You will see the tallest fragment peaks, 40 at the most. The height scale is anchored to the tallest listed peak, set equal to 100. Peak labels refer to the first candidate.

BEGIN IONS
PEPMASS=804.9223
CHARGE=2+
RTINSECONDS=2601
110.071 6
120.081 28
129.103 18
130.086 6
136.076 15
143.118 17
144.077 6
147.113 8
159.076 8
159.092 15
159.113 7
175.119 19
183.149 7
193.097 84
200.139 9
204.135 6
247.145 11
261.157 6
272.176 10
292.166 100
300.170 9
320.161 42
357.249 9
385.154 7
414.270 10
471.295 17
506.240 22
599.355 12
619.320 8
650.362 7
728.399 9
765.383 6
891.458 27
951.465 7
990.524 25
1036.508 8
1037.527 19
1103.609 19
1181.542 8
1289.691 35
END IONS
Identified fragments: 147.113 = y1 +K, 357.249 = y3 +PL, 414.270 = y4 +G, 471.295 = y5 +G, 599.355 = y6 +Q, 728.399 = y7 +E, 891.458 = y8 +Y, 990.524 = y9 +V, 1103.609 = y10 +L, 1289.691 = y11 +W, 320.161 = b2 +[Carbamidomethyl]-YV, 506.240 = b3 +W, 619.320 = b4 +L, 129.103 = y1-H2O, 130.086 = y1-NH3, 193.097 = a1, 292.166 = a2, 272.176 = int(WL-CO), 300.170 = int(WL), 136.076 = imm(Y), 159.092 = imm(W)
Possible peptides:
1. [Carbamidomethyl]-YVWLVYEQGGPLK, 65%
Neutral mass: 1607.830 Da

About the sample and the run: Species sampled: Equus caballus. Cleavage enzyme: trypsin. Fragmentation was carried out by HCD, with Q Exactive HF as the instrument.